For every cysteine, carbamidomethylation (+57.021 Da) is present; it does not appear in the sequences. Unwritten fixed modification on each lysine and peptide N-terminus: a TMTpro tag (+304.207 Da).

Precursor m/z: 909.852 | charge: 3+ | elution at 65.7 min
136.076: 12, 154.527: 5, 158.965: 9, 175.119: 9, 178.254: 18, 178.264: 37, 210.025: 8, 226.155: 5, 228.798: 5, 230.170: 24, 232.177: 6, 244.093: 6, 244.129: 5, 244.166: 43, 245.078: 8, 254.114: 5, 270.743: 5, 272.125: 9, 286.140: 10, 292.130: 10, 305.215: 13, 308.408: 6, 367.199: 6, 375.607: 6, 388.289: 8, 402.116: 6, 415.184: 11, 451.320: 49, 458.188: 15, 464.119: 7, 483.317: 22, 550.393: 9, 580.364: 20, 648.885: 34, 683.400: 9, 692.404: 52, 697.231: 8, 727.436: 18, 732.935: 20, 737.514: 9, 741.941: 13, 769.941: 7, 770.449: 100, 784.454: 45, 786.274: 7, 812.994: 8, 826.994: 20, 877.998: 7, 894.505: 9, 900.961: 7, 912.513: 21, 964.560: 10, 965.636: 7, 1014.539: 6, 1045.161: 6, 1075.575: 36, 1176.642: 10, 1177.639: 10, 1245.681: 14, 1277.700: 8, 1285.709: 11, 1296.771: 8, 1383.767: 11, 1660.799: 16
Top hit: KLDTTESVGIYQGFEK
Confidence: confident, 99%
Formula: C105[13C]21H202N22[15N]6O37
Calculated monoisotopic mass: 2726.5312 Da
Matched intensity: 57%
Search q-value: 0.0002
From protein: Protein kinase C delta type (Prkcd, P28867)
Protein positions: 301-316
Precursor neutral mass: 2726.534 Da
Peak identities:
136.076: 12 (Y immonium), 154.527: 5 (?), 158.965: 9 (?), 175.119: 9 (?), 178.254: 18 (?), 178.264: 37 (?), 210.025: 8 (?), 226.155: 5 (?), 228.798: 5 (?), 230.170: 24 (?), 232.177: 6 (?), 244.093: 6 (?), 244.129: 5 (internal-SVG), 244.166: 43 (?), 245.078: 8 (?), 254.114: 5 (?), 270.743: 5 (?), 272.125: 9 (?), 286.140: 10 (?), 292.130: 10 (internal-YQ), 305.215: 13 (tag ion), 308.408: 6 (?), 367.199: 6 (?), 375.607: 6 (?), 388.289: 8 (?), 402.116: 6 (?), 415.184: 11 (?), 451.320: 49 (y1), 458.188: 15 (?), 464.119: 7 (?), 483.317: 22 (b3++), 550.393: 9 (?), 580.364: 20 (y2), 648.885: 34 (b6++), 683.400: 9 (b7-H2O++), 692.404: 52 (b7++), 697.231: 8 (?), 727.436: 18 (y3), 732.935: 20 (b8-H2O++), 737.514: 9 (b1), 741.941: 13 (b8++), 769.941: 7 (?), 770.449: 100 (b9++), 784.454: 45 (y4), 786.274: 7 (?), 812.994: 8 (?), 826.994: 20 (b10++), 877.998: 7 (?), 894.505: 9 (y5-H2O), 900.961: 7 (?), 912.513: 21 (y5), 964.560: 10 (?), 965.636: 7 (b3), 1014.539: 6 (?), 1045.161: 6 (?), 1075.575: 36 (y6), 1176.642: 10 (?), 1177.639: 10 (?), 1245.681: 14 (y8), 1277.700: 8 (?), 1285.709: 11 (?), 1296.771: 8 (b6), 1383.767: 11 (?), 1660.799: 16 (?)

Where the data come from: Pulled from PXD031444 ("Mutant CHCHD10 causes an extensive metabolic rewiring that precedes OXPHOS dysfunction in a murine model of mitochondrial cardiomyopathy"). Source organism: Mus musculus. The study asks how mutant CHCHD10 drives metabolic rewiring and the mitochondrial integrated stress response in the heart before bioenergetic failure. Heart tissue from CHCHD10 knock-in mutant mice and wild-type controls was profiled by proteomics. Sample details: material: heart. Enzyme used for proteolysis: trypsin. Fragmentation: HCD; instrument: Orbitrap Fusion Lumos.